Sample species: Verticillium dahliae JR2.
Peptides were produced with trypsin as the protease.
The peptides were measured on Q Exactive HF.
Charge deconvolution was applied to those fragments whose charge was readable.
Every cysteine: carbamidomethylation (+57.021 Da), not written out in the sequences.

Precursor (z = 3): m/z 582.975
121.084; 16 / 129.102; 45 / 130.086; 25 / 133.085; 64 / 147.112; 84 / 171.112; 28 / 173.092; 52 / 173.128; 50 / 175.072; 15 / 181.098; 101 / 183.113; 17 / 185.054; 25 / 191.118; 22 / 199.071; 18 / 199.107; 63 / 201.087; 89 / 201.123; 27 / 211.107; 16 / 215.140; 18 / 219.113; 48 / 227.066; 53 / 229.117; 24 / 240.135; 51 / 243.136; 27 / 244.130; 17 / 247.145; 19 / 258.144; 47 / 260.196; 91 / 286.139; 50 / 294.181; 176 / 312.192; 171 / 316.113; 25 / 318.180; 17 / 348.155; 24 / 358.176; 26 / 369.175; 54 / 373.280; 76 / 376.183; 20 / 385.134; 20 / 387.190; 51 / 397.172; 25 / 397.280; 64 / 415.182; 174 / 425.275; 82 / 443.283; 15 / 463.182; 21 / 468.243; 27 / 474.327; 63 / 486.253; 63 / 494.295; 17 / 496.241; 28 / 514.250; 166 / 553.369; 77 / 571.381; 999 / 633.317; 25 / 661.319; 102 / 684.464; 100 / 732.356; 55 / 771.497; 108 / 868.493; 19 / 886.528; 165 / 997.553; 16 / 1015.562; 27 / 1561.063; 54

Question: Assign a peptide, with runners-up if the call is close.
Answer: N(+0.98)GIEVFAEDSLPTLLK
Probability: 0.98

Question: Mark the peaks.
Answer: 571.381 -> y5 | 294.181 -> int. LPT-H2O | 415.182 -> b4 | 312.192 -> int. LPT | 514.250 -> b5 | 886.528 -> y8 | 771.497 -> y7 | 661.319 -> b6 | 181.098 -> int. PT-H2O | 684.464 -> y6 | 260.196 -> y2 | 201.087 -> int. AE | 147.112 -> y1 | 425.275 -> int. LPTL | 553.369 -> y5-H2O | 373.280 -> y3 | 474.327 -> y4 | 486.253 -> a5 | 199.107 -> int. PT | 732.356 -> b7 | 173.092 -> int. AE-CO | 387.190 -> a4 | 173.128 -> int. SL-CO | 286.139 -> b3 | 219.113 -> int. FA | 258.144 -> a3 | 129.102 -> y1-H2O | 496.241 -> b5-H2O | 171.112 -> int. GI | 201.123 -> int. SL | 1015.562 -> y9 | 358.176 -> int. EVF-H2O | 397.172 -> b4-H2O | 316.113 -> int. AED | 130.086 -> y1-NH3 | 229.117 -> int. EV | 348.155 -> int. FAE | 191.118 -> int. FA-CO | 463.182 -> int. FAED | 376.183 -> int. EVF | 247.145 -> int. VF | 215.140 -> int. TL | 318.180 -> int. VFA | 183.113 -> int. SL-H2O | 211.107 -> int. EV-H2O | 997.553 -> y9-H2O

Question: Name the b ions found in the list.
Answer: b3, b4, b5, b6 and b7.

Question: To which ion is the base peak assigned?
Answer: That's y5 at m/z 571.381, in other words the last 5 residues (PTLLK), charge 1+.

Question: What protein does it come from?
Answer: D-isomer specific 2-hydroxyacid dehydrogenase NAD-binding domain-containing protein (BJF96_g5813, A0A2J8D4G8), residues 183 to 198.

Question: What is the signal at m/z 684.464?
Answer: m/z 684.464 is y6: the last 6 residues (LPTLLK), charge 1+.